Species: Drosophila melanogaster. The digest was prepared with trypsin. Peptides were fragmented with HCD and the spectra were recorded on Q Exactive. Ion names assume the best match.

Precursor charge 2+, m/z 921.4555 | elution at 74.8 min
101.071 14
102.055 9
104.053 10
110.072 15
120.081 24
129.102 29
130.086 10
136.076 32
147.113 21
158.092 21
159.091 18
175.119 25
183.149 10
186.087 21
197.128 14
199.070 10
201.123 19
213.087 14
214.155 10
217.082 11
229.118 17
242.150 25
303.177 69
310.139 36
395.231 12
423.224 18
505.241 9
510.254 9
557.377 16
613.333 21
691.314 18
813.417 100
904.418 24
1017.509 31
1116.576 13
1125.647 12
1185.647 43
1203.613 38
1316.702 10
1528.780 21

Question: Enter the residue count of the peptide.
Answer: It contains 16 residues.

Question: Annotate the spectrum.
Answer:
175.119	y1
303.177	y2
505.241	y4
691.314	y5
904.418	y7
1017.509	y8
1116.576	y9
1203.613	y10
1316.702	y11
1528.780	y13
813.417	y14(2+)
217.082	b2
158.092	y1-17
199.070	b2-18
201.123	int(IS)
213.087	int(PD)
229.118	int(DI)
310.139	int(PPD)
423.224	int(PPDI)
510.254	int(PPDIS)
101.071	immonium Q
159.091	immonium W

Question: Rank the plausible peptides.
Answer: DTPPDISVINVWSDQR - near certain

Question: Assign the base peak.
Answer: m/z 813.417 represents y14(2+), namely the last 14 residues (PPDISVINVWSDQR), charge 2+.

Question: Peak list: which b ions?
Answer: b2.